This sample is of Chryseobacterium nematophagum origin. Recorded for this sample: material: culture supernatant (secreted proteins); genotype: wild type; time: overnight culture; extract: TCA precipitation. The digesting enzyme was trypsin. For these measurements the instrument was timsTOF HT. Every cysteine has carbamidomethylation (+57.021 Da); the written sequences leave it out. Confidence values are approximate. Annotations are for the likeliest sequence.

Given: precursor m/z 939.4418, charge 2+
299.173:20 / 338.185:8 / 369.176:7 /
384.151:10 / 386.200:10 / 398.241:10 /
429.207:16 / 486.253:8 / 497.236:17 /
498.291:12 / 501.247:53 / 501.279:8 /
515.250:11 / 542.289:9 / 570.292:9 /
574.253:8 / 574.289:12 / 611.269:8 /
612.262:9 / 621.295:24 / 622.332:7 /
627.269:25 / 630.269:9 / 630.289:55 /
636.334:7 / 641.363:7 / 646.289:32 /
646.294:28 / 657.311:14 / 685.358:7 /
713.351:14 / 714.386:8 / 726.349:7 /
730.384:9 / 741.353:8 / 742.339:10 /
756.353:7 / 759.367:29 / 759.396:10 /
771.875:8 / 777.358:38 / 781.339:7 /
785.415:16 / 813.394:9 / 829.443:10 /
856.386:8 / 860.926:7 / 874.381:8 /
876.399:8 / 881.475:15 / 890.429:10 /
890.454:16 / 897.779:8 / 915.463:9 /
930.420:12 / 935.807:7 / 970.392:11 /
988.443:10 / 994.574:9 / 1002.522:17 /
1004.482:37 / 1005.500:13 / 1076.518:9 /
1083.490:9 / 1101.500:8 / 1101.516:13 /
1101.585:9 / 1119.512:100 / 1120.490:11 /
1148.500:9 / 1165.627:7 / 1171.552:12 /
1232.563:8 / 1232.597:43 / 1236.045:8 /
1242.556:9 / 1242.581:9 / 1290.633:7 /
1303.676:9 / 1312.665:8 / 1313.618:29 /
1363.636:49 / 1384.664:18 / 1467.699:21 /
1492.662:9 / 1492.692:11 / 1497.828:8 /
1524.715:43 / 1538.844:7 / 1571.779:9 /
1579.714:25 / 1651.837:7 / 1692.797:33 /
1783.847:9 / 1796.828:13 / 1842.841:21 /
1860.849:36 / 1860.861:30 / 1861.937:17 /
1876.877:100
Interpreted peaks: 338.185 y_2 +YR | 501.247 y_3 +Y | 630.289 y_4 +E | 777.358 y_5 +F | 890.429 y_6 +L | 1004.482 y_7 +N | 1119.512 y_8 +D | 1232.597 y_9 +I | 1363.636 y_10 +M | 1492.692 y_11 +E | 1579.714 y_12 +S | 1692.797 y_13 +L | 299.173 b_3 +GQL | 386.200 b_4 +S | 515.250 b_5 +E | 646.289 b_6 +M | 759.367 b_7 +I | 988.443 b_9 +DN | 1101.516 b_10 +L | 1101.500 y_8-H2O | 369.176 b_4-NH3 | 497.236 b_5-H2O | 741.353 b_7-H2O | 742.339 b_7-NH3 | 856.386 b_8-H2O
Candidate peptides: {"GQLSEMIDNLFEYYR": "99%"}
Theoretical neutral mass: 1876.8665 Da; Precursor mass error: +1.3 ppm; Explained intensity: 39%; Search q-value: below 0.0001; Order not shown by the fragments: G1-Q2, Y14-R15